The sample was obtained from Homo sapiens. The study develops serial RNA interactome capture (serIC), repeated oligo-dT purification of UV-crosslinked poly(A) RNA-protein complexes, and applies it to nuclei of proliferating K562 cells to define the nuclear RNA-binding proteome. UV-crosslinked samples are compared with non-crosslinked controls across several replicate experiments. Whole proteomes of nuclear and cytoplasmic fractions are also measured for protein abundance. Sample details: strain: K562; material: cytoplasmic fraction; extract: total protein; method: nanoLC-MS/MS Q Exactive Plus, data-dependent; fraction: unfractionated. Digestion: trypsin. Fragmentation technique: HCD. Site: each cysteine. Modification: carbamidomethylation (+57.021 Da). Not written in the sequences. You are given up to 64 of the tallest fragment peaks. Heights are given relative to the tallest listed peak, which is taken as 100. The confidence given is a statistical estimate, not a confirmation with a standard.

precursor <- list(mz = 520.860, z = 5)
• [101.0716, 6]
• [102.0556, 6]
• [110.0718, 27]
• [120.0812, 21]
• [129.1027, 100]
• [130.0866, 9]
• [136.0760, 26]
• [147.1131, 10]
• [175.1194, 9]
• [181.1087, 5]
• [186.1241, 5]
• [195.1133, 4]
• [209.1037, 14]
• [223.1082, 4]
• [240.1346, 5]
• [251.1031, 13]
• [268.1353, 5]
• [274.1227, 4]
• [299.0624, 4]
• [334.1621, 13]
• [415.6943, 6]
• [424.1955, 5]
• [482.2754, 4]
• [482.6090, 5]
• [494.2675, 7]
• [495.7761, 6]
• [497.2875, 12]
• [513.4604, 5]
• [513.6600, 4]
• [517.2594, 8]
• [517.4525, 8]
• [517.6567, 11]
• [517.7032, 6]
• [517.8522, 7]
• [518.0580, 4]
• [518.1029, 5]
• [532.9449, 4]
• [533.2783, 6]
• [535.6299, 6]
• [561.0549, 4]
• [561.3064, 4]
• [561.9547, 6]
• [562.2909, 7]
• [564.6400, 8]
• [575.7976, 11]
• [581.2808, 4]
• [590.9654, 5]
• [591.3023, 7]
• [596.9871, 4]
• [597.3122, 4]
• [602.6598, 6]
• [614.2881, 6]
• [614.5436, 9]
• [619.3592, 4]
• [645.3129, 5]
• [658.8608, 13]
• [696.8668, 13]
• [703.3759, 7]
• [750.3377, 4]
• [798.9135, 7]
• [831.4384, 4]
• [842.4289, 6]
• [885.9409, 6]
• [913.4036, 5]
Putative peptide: HASQKDYSSGFGGKYGVQADRVDK [90%]
Modified residues: none; Molecular formula: C112H170N34O38; Protein: Src substrate cortactin (CTTN, Q14247); Observed mass: 2599.264 Da; Order taken from the database: H1-A2, S3-Q4, K5-D6, G10-F11, G12-K14, G16-V17, A19-R21, V22-D23
Fragment assignments:
• [101.0716, 6] (Imm-Q)
• [102.0556, 6] (?)
• [110.0718, 27] (Imm-H)
• [120.0812, 21] (Imm-F)
• [129.1027, 100] (y1-H2O)
• [130.0866, 9] (y1-NH3)
• [136.0760, 26] (Imm-Y)
• [147.1131, 10] (y1)
• [175.1194, 9] (?)
• [181.1087, 5] (y3^2)
• [186.1241, 5] (internal-GK)
• [195.1133, 4] (?)
• [209.1037, 14] (b2)
• [223.1082, 4] (b6^3)
• [240.1346, 5] (?)
• [251.1031, 13] (internal-YS)
• [268.1353, 5] (?)
• [274.1227, 4] (?)
• [299.0624, 4] (?)
• [334.1621, 13] (b6^2)
• [415.6943, 6] (b7^2)
• [424.1955, 5] (b4)
• [482.2754, 4] (?)
• [482.6090, 5] (?)
• [494.2675, 7] (y9^2)
• [495.7761, 6] (?)
• [497.2875, 12] (?)
• [513.4604, 5] (?)
• [513.6600, 4] (?)
• [517.2594, 8] (parent-H2O^5)
• [517.4525, 8] (parent-NH3^5)
• [517.6567, 11] (parent-NH3^5 iso1)
• [517.7032, 6] (?)
• [517.8522, 7] (?)
• [518.0580, 4] (?)
• [518.1029, 5] (?)
• [532.9449, 4] (y15^3)
• [533.2783, 6] (y15^3 iso1)
• [535.6299, 6] (?)
• [561.0549, 4] (?)
• [561.3064, 4] (?)
• [561.9547, 6] (y16^3)
• [562.2909, 7] (y16^3 iso1)
• [564.6400, 8] (?)
• [575.7976, 11] (y10^2)
• [581.2808, 4] (?)
• [590.9654, 5] (y17^3)
• [591.3023, 7] (y17^3 iso1)
• [596.9871, 4] (?)
• [597.3122, 4] (?)
• [602.6598, 6] (?)
• [614.2881, 6] (?)
• [614.5436, 9] (?)
• [619.3592, 4] (?)
• [645.3129, 5] (?)
• [658.8608, 13] (?)
• [696.8668, 13] (y13^2)
• [703.3759, 7] (y6)
• [750.3377, 4] (?)
• [798.9135, 7] (y15^2)
• [831.4384, 4] (y7)
• [842.4289, 6] (y16^2)
• [885.9409, 6] (y17^2)
• [913.4036, 5] (?)